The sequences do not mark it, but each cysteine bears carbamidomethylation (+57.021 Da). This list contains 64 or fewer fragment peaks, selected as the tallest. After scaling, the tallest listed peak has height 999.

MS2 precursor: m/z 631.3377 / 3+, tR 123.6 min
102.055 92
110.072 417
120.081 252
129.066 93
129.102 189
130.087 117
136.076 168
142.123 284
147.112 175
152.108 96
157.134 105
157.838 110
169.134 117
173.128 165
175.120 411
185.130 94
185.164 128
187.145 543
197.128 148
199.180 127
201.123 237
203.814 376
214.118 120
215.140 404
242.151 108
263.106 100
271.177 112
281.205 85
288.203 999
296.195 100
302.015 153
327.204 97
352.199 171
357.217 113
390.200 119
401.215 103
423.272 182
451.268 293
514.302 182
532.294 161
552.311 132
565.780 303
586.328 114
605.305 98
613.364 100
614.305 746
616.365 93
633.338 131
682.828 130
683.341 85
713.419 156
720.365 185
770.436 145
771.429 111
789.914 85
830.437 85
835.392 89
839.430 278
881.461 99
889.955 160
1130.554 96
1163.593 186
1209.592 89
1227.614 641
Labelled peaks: {"Imm-H": 110.072, "TV-CO internal": 173.128, "a2": 187.145, "b2-H2O": 197.128, "TV internal": 201.123, "b2": 215.140, "y2": 263.106, "b3-H2O": 296.195, "TLH internal": 352.199, "VTLH internal": 451.268, "y4": 532.294, "y10++": 565.780, "y11-H2O++": 605.305, "y11++": 614.305, "y5": 633.338, "y12++": 682.828, "y6": 720.365, "y14++": 789.914, "y15-H2O++": 830.437, "y7": 835.392, "y15++": 839.430, "y16-NH3++": 881.461, "y16++": 889.955, "y10": 1130.554, "y11-H2O": 1209.592, "y11": 1227.614}
Candidates, best first: {"LTVTLHPPPTDSTLRP(+15.99)M": 0.60, "LTVTLHPPPTDSTLRPM(+15.99)": 0.35}
Source protein: Titin (TTN, Q8WZ42)
Protein's organism: Homo sapiens

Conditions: This sample is of Homo sapiens origin. The peptides result from digestion with trypsin. Acquired with HCD fragmentation.